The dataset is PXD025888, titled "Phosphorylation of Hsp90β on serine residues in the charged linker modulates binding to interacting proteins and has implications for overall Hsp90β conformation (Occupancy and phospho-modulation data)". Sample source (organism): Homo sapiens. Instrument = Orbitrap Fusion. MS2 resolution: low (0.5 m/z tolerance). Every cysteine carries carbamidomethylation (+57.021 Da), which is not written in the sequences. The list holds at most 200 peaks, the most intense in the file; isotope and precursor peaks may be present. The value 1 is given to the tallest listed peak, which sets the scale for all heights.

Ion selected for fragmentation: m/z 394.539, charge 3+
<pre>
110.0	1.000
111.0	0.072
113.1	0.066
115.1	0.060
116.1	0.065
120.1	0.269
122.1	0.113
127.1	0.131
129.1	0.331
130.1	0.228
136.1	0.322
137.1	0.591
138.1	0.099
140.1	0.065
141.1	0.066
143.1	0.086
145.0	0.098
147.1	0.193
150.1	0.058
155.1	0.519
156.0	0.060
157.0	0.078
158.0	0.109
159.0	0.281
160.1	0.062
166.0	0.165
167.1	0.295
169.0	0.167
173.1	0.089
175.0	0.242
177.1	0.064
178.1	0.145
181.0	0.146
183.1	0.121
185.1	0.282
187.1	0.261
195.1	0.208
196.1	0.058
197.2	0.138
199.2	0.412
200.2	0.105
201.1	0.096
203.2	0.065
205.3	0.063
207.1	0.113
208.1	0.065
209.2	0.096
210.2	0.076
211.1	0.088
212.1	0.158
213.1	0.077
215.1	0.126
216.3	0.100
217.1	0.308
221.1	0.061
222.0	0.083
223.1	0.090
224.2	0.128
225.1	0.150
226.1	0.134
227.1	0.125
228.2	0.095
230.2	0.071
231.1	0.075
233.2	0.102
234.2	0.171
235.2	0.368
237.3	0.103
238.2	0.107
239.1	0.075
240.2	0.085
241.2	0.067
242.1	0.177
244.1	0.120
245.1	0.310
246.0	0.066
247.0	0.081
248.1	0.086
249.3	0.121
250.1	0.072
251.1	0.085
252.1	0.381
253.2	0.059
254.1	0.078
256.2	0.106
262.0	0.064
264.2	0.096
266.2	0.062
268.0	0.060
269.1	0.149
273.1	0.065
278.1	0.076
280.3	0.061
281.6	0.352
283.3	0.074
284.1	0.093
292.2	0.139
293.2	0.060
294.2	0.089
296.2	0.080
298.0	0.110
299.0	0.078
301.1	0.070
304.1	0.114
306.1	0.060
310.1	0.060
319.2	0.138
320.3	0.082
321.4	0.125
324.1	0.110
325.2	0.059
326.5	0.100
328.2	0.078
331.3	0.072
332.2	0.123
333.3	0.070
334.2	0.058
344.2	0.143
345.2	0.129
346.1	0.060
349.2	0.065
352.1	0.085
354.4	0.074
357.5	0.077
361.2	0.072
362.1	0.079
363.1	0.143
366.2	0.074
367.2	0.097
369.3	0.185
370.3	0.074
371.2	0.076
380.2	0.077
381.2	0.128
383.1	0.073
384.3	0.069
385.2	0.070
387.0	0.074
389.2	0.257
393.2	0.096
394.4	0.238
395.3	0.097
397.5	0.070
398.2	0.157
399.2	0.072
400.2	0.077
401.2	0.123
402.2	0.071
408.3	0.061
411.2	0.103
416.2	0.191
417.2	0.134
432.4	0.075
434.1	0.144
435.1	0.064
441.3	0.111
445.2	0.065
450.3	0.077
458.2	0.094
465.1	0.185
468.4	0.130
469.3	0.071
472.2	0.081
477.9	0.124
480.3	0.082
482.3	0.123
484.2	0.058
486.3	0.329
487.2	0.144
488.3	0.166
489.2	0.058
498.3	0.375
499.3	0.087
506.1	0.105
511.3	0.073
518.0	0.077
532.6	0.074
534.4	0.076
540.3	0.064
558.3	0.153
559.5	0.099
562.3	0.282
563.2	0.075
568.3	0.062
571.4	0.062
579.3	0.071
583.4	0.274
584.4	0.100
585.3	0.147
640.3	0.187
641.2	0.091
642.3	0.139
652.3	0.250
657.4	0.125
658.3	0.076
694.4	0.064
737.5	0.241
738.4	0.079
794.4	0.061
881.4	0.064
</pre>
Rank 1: VDETPGPPHPK(+8.01) (0.99)
Formula: C46[13C]6H80N12[15N]2O17
Calculated mass: 1180.5968 Da
Explained intensity: 19%
Protein: Mediator of RNA polymerase II transcription subunit 26 (MED26, O95402)
Location: 256-266
Species: Homo sapiens
Measured neutral mass: 1180.595 Da
Stretches of unproven order: V1-D2
Peak annotations: y1 at 155.1, y2 at 252.1, y3 at 389.2, y4 at 486.3, y5 at 583.4, y5^2+ at 292.2, y6 at 640.3, y7 at 737.5, y7^2+ at 369.3, b2 at 215.1, b3 at 344.2, b4 at 445.2, y1-H2O at 137.1, H immonium at 110.0, y4 iso1 at 487.2, y5 iso1 at 584.4, y6 iso1 at 641.2, y7 iso1 at 738.4